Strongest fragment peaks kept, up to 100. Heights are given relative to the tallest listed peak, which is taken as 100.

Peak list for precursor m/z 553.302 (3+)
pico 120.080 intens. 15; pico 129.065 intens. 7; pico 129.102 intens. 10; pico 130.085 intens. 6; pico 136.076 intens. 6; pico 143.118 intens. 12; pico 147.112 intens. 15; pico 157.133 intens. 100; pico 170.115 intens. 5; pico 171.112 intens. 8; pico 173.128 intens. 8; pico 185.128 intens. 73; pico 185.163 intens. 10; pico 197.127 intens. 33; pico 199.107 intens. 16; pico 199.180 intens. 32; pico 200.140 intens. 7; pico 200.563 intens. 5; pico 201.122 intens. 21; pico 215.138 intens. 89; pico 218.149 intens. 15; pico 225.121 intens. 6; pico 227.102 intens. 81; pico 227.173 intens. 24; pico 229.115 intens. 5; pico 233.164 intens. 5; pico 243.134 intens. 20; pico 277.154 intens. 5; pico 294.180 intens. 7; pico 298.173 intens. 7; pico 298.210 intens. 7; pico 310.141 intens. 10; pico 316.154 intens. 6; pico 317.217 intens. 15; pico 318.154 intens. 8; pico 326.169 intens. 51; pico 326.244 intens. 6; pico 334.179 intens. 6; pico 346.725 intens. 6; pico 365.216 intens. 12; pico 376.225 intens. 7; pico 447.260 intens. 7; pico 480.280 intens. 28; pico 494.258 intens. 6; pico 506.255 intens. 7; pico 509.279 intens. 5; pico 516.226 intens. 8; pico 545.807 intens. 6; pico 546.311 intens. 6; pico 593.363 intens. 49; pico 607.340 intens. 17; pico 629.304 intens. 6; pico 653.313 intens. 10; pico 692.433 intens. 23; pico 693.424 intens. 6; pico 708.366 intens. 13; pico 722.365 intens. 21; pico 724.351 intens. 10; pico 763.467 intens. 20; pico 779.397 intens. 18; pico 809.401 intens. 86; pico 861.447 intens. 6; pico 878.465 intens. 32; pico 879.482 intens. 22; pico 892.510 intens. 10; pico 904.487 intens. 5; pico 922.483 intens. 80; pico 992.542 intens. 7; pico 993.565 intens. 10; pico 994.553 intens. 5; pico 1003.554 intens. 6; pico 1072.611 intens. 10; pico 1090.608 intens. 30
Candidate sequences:
1. EIPEVPTEAVIYVAK | fairly confident
Mods: none; Molecular formula: C77H124N16O24; Calculated monoisotopic mass: 1656.8974 Da; Matched intensity: 34%; Bonds covered: 11 of 14; Stretches of unproven order: E1-I2, P3-V5
What each peak is:
ion	m/z
y1-18	129.10
y1-17	130.09
immonium Y	136.08
y1	147.11
y2-18	200.14
y2-17	201.12
a2	215.14
y2	218.15
b2-18	225.12
b2	243.13
internal VPT	298.17
y3	317.22
internal PEV	326.17
internal AVIY	447.26
y4	480.28
y10^2	545.81
y10^2 isotope	546.31
y5	593.36
internal PEVPTE	653.31
y6	692.43
y7	763.47
y8	892.51
y9	993.57
y10	1090.61

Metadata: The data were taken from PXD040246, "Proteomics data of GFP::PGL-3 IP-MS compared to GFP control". Sample species: Caenorhabditis elegans. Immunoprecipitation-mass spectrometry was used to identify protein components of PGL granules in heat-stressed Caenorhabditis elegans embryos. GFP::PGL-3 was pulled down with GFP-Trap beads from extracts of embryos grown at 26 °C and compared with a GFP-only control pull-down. Conditions of this sample: material: embryos; treatment: heat stress (26 °C); extract: GFP-Trap immunoprecipitation. For digestion, trypsin was used. Fragmentation by HCD; spectra measured on Orbitrap Exploris 480.